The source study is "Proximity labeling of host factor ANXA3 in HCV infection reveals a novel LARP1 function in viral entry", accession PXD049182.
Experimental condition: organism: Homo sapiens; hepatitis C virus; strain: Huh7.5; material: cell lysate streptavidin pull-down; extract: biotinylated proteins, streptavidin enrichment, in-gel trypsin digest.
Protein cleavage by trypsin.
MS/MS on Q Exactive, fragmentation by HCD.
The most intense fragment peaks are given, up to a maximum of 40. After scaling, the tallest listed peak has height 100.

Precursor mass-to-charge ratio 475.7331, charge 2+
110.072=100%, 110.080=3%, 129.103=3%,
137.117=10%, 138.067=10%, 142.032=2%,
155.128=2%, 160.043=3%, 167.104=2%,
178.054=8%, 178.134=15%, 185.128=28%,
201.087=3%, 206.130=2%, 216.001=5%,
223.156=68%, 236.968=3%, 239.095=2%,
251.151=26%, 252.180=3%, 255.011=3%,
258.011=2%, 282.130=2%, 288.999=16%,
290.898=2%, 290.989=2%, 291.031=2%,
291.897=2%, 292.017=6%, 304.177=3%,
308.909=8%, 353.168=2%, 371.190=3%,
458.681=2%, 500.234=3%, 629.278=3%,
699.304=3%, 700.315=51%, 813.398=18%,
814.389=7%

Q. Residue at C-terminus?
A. Arginine, R.

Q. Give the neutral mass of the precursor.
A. Evaluating 2 × (m/z − 1.00728) gives 949.452 Da.

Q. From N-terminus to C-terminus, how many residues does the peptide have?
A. Number of residues: 8.

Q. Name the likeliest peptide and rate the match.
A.
1) HIAEEADR(+10.01) (prob. 99%)

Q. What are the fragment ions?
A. 185.128 is y1 | 371.190 is y3 | 500.234 is y4 | 629.278 is y5 | 700.315 is y6 | 813.398 is y7 | 251.151 is b2 | 304.177 is b3-H2O | 223.156 is a2 | 201.087 is internal AE | 110.072 is immonium H

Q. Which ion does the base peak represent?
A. m/z 110.072, ion immonium H, the immonium ion of histidine.